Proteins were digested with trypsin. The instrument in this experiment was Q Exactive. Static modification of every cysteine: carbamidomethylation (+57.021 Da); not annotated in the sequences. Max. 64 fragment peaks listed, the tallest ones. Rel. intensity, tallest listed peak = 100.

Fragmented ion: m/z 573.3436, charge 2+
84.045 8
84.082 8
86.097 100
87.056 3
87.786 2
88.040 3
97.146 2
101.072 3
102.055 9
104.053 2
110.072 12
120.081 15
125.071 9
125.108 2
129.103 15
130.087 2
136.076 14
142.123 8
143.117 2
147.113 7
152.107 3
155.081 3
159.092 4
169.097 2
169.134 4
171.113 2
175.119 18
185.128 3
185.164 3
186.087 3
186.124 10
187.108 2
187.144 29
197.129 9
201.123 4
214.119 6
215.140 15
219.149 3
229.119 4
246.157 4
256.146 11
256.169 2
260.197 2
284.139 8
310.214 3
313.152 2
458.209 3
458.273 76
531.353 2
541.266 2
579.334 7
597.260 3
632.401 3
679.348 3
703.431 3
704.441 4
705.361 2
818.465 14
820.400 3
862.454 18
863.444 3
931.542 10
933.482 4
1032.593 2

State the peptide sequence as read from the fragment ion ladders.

Taking the precursor at m/z 573.3436 with its charge of 2+, we get a neutral mass of 1144.673 Da.

With water plus a proton (19.018) as the starting point, the y ladder from the C-terminus reads:
y1 147.113: +128.095 = K
y2 260.197: +113.084 = L/I
y 531.353: +271.156 = a gap of unknown composition
y 632.401: +101.048 = T
y 703.431: +71.030 = A
y 818.465: +115.034 = D
y 931.542: +113.077 = L/I
y 1032.593: +101.051 = T
Last y -> MH+ (whole peptide): 113.09 = L/I

That gives LTLDAT[gap 271.156]LK; these steps do not settle the rest. L stands for leucine or isoleucine, which have the same mass.

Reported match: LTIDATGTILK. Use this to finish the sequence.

GTI weighs 271.153, for the gap of 271.156.
The whole peptide comes to 1144.670 Da, against 1144.673 measured.

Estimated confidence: confident, 99%
Peak identities: y1 = 147.113, y2 = 260.197, y5 = 531.353, y6 = 632.401, y7 = 703.431, y8 = 818.465, y9 = 931.542, y10 = 1032.593, b2 = 215.140, y1-H2O = 129.103, y1-NH3 = 130.087, b2-H2O = 197.129, b3-H2O = 310.214, a2 = 187.144, immonium K-NH3 = 84.082, immonium L/I = 86.097, immonium D = 88.040